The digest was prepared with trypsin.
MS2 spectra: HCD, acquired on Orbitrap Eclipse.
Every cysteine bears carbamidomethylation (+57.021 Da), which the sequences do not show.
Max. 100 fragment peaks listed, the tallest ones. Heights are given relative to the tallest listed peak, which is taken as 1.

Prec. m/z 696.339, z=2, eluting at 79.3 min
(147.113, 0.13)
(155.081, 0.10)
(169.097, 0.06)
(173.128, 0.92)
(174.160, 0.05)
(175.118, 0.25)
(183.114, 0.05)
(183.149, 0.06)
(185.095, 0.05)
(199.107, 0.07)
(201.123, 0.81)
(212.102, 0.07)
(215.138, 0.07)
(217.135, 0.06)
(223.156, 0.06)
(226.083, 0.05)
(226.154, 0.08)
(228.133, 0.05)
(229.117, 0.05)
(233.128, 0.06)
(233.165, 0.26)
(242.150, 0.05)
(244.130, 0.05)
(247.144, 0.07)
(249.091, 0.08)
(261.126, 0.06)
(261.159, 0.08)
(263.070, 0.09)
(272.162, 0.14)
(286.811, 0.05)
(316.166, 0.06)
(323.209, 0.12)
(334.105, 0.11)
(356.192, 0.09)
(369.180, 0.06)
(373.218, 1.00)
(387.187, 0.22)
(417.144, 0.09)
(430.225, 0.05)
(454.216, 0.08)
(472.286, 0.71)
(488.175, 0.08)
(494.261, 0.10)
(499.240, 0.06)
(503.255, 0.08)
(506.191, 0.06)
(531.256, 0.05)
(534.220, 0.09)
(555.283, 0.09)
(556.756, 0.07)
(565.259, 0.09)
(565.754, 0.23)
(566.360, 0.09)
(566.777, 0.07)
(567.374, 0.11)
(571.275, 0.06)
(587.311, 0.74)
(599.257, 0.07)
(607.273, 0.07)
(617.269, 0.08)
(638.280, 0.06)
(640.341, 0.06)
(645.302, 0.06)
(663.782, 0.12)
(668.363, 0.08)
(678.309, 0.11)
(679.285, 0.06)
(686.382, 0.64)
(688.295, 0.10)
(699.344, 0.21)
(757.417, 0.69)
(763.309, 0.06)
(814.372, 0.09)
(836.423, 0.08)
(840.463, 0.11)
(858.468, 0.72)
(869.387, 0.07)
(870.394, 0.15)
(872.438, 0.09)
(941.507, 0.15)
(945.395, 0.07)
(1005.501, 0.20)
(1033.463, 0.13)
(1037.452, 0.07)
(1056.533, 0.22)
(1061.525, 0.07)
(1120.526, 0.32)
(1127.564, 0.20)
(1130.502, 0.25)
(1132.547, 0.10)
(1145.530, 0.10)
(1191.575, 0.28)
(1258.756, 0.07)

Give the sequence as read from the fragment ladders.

Taking the precursor at m/z 696.339 with its charge of 2+, we get a neutral mass of 1390.663 Da.

For the y series, read from the C-terminus and start from water plus a proton (19.018):
y1 175.118: +156.100 = R
y3 373.218: +198.100 = perhaps P + T (order unknown)
y4 472.286: +99.068 = V
y5 587.311: +115.025 = D
y6 686.382: +99.071 = V
y7 757.417: +71.035 = A
y8 858.468: +101.051 = T
y9 1005.501: +147.033 = M(+15.99)
y10 1120.526: +115.025 = D
y11 1191.575: +71.049 = A
What remains between the final y ion and the whole peptide (MH+)? 200.10 = perhaps A + E (order unknown)

Stepping through the b ions from the N-terminus, beginning from a proton (1.007):
b2 201.123: +200.116 = perhaps L/I + S, or T + V (order unknown)
b3 272.162: +71.039 = A
b4 387.187: +115.025 = D
b5 534.220: +147.033 = M(+15.99)

Result: <200.116>ADM(ox)TAVDV<198.100>R, incomplete where a mass is shown.

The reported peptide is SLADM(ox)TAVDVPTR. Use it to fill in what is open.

- SL: calculated 200.116, observed 200.116
- PT: calculated 198.100, observed 198.100
Calculated mass 1390.676 Da; observed 1390.663 Da.

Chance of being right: 99%
Marked peaks: 173.128 a2+ | 175.118 y1+ | 183.114 b2-H2O+ | 199.107 PT internal | 201.123 b2+ | 249.091 M(ox)T internal | 263.070 DM(ox) internal | 272.162 b3+ | 334.105 ADM(ox) internal | 356.192 y3-NH3+ | 369.180 b4-H2O+ | 373.218 y3+ | 387.187 b4+ | 472.286 y4+ | 503.255 y9++ | 534.220 b5+ | 571.275 b6-CH4SO+ | 587.311 y5+ | 668.363 y6-H2O+ | 686.382 y6+ | 688.295 b7-H2O+ | 757.417 y7+ | 840.463 y8-H2O+ | 858.468 y8+ | 941.507 y9-CH4SO+ | 1005.501 y9+ | 1056.533 y10-CH4SO+ | 1120.526 y10+ | 1127.564 y11-CH4SO+ | 1191.575 y11+